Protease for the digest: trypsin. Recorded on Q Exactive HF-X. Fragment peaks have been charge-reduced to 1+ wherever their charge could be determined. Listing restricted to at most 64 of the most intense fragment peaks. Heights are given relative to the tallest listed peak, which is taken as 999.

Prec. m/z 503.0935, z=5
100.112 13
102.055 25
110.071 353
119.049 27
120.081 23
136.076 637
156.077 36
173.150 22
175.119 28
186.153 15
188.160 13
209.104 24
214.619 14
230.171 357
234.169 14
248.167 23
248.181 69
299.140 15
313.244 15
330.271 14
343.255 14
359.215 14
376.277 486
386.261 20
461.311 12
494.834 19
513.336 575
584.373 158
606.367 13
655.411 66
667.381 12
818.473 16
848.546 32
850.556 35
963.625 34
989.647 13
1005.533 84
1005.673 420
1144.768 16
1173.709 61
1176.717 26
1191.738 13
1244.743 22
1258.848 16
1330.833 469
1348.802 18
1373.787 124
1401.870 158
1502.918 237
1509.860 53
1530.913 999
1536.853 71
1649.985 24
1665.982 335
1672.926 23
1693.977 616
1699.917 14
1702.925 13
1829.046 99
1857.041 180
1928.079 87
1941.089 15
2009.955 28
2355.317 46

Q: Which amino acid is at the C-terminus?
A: It is lysine (K).

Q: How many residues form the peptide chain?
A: It contains 14 residues.

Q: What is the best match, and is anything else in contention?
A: [TMT6plex]-EK[TMT6plex]AK[TMT6plex]ADAEYYAAHK[TMT6plex]
Confidence: 0.99

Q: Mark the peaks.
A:
102.055 → imm. E
110.071 → imm. H
136.076 → imm. Y
209.104 → AH internal
230.171 → whole tag
359.215 → b1+
376.277 → y1+
513.336 → y2+
584.373 → y3+
655.411 → y4+
818.473 → y5+
1144.768 → b4+
1330.833 → b6+
1401.870 → b7+
1502.918 → a8+
1530.913 → b8+
1665.982 → a9+
1693.977 → b9+
1829.046 → a10+
1857.041 → b10+
1928.079 → b11+

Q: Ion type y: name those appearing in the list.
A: y1, y2, y3, y4 and y5.